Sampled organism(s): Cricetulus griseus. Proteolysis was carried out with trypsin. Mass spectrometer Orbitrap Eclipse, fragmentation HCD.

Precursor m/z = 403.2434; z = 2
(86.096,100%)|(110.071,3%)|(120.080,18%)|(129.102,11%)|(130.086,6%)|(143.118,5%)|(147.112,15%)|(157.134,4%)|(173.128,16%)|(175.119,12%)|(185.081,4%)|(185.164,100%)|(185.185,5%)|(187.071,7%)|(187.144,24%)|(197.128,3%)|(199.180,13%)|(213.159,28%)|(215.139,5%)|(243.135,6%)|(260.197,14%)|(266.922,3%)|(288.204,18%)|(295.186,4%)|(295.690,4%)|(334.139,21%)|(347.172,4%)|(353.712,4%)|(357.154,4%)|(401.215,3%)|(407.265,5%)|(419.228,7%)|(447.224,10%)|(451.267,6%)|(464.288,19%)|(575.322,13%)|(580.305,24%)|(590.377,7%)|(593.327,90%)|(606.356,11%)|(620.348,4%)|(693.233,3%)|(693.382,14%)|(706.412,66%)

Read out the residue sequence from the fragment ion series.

The precursor has m/z 403.2434 and charge 2+, which gives a neutral mass of 804.472 Da.

y series, C-terminal residue first, counted from water plus a proton (19.018):
y1 147.112: +128.094 = K
y2 260.197: +113.085 = L/I
y3 407.265: +147.068 = F
y4 464.288: +57.023 = G
y5 593.327: +129.039 = E
y6 706.412: +113.085 = L/I
Last y ion to MH+: 99.07 = V

Peptide: VLEGFIK | calculated mass: 804.475 Da. The steps do not tell L from I, so the letters chosen there are not shown by the ladders.

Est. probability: 99%
Peak labels: 86.096 (immonium L/I); 120.080 (immonium F); 129.102 (y1-H2O); 130.086 (y1-NH3); 147.112 (y1); 185.164 (a2); 187.071 (internal EG); 213.159 (b2); 215.139 (internal LE-CO); 243.135 (internal LE); 260.197 (y2); 334.139 (internal EGF); 353.712 (y6(2+)); 407.265 (y3); 447.224 (internal LEGF); 464.288 (y4); 575.322 (y5-H2O); 593.327 (y5); 706.412 (y6)